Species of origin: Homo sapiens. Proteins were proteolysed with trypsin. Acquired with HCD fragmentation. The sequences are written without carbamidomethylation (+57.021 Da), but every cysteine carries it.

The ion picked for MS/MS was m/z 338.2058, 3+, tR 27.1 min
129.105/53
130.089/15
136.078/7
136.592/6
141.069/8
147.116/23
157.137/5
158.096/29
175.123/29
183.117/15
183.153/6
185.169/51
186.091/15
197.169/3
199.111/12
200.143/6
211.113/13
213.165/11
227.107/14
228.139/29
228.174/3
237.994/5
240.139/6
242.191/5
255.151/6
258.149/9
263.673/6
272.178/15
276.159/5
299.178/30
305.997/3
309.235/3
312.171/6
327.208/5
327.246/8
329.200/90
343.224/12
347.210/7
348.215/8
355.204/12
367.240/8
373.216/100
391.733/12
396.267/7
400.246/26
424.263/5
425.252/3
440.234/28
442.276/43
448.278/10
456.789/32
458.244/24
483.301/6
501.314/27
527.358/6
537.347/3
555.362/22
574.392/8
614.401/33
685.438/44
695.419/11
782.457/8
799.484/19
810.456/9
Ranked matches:
* VLN(deam)ALKPEK (confidence 0.30)
* VLNALKPEK via the M+1 peak (confidence 0.25)
A deamidated peptide is hard to tell from a heavier isotope of the unmodified one.
Ion assignments (best match):
- y2, 276.159
- y2-H2O, 258.149
- y3-H2O, 355.204
- y4-H2O, 483.301